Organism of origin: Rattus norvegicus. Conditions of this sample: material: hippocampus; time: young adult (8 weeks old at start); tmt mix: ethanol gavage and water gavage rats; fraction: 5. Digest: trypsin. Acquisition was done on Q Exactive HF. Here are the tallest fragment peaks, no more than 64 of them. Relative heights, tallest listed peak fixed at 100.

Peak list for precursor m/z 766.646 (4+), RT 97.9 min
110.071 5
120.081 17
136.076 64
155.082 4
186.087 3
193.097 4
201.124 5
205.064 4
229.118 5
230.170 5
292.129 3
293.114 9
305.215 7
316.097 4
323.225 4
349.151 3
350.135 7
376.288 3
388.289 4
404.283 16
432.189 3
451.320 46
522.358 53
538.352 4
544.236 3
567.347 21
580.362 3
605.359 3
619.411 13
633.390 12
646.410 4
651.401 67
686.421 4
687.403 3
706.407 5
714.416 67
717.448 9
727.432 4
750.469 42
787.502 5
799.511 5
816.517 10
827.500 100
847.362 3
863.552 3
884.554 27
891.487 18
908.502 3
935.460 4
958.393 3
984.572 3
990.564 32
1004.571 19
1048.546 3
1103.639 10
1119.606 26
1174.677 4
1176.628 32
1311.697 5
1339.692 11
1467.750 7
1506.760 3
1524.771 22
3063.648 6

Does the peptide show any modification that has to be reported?
Yes. Modification list: a TMTpro tag on the N-terminus, oxidation on M11 and a TMTpro tag on K22.

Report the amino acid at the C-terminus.
Residue: lysine (K).

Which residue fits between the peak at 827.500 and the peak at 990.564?
The gap amounts to 163.064; the matching residue is tyrosine (Y) at residue mass 163.063.

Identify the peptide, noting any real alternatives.
[TMTpro]-VYFIYEGYQGM[Oxidation]VDGGSNIVEAK[TMTpro]
Estimated confidence: 99%

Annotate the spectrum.
  120.081 imm. F
  136.076 imm. Y
  186.087 int QG
  201.124 int VE-CO
  205.064 int GM[Oxidation]
  229.118 int VE
  292.129 int YQ
  293.114 int YE
  305.215 cleaved tag
  349.151 int GYQ
  350.135 int YEG
  376.288 a1
  404.283 b1
  432.189 int QGM[Oxidation]V
  451.320 y1
  522.358 y2
  567.347 b2
  633.390 y3-H2O
  651.401 y3
  686.421 a3
  714.416 b3
  750.469 y4
  827.500 b4
  863.552 y5
  990.564 b5
  1103.639 y8-H2O
  1119.606 b6
  1176.628 b7
  1311.697 a8
  1339.692 b8
  1467.750 b9
  1506.760 b10-H2O
  1524.771 b10

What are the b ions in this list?
b1, b2, b3, b4, b5, b6, b7, b8, b9 and b10.

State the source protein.
ATP-dependent 6-phosphofructokinase, platelet type (Pfkp, P47860), residues 57 to 78.